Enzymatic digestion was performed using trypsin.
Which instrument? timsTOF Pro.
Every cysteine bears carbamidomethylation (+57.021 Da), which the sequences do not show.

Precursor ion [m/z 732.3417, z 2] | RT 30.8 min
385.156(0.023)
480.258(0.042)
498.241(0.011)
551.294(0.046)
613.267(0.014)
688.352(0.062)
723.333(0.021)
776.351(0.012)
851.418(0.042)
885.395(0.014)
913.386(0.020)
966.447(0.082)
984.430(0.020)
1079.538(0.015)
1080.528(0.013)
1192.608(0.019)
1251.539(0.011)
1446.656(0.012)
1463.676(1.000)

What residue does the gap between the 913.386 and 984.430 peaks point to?
Subtraction gives 71.044, which matches the residue mass of alanine (A) (71.037).

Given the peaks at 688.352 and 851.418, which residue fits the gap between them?
The difference is 163.066, which corresponds to tyrosine (Y), residue mass 163.063.

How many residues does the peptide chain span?
The peptide has 12 residues.

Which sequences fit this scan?
[-17.0265]-QCLLDYHAGFTR
Est. probability: 0.99
Not ruled out: none found

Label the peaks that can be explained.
[(1463.676, "parent"), (966.447, "y8"), (688.352, "y6"), (551.294, "y5"), (851.418, "y7"), (480.258, "y4"), (385.156, "b3"), (723.333, "parent-H2O++"), (913.386, "b7"), (984.430, "b8"), (1192.608, "y10"), (1079.538, "y9"), (885.395, "a7"), (613.267, "b5"), (498.241, "b4")]

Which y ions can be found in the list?
y4, y5, y6, y7, y8, y9 and y10.

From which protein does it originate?
Cation-transporting P-type ATPase N-terminal domain-containing protein (L916_05273, W2JFA5), residues 1189 to 1200 (not unique: other genes encoding it, 2).